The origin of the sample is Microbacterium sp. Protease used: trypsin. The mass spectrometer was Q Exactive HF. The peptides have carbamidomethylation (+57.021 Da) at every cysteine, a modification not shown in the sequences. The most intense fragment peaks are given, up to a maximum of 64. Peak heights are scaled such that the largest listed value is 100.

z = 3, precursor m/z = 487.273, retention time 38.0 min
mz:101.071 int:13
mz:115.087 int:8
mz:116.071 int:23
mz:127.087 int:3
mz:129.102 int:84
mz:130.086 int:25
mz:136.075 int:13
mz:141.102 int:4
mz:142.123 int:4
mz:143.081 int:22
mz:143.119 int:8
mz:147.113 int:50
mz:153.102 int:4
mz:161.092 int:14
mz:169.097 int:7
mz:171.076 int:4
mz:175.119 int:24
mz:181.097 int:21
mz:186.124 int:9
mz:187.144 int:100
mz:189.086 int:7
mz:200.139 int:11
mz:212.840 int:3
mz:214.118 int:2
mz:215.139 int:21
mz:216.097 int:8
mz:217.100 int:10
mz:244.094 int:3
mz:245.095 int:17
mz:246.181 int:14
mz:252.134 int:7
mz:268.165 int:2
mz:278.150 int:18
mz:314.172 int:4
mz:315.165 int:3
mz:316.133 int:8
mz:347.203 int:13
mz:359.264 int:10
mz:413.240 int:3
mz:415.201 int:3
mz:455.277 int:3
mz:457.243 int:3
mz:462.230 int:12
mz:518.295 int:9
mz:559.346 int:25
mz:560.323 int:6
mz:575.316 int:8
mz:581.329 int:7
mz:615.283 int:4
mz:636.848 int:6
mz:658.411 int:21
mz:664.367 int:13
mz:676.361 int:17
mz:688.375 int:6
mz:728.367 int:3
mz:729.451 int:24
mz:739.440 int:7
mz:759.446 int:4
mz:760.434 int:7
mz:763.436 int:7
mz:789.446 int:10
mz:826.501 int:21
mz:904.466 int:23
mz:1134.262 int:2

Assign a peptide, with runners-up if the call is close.
#1 TLAAAKDITLDTAR | very strong, 99%

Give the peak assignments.
a2+ at 187.14, y1+ at 175.12, y8+ at 904.47, b2+ at 215.14, y6+ at 676.36, y3+ at 347.20, y4+ at 462.23, y7+ at 789.45, y5+ at 575.32, AKD internal at 315.17, b3-H2O+ at 268.17, AAA internal at 214.12
Likely interfering peptide: M[Oxidation]PAVAELVK (2+), giving y1+ at 147.11, b2+ at 245.10, y2+ at 246.18, b3+ at 316.13, y3+ at 359.26, b4+ at 415.20, y5+ at 559.35, b6+ at 615.28, y6+ at 658.41, b7+ at 728.37, y7+ at 729.45, y8+ at 826.50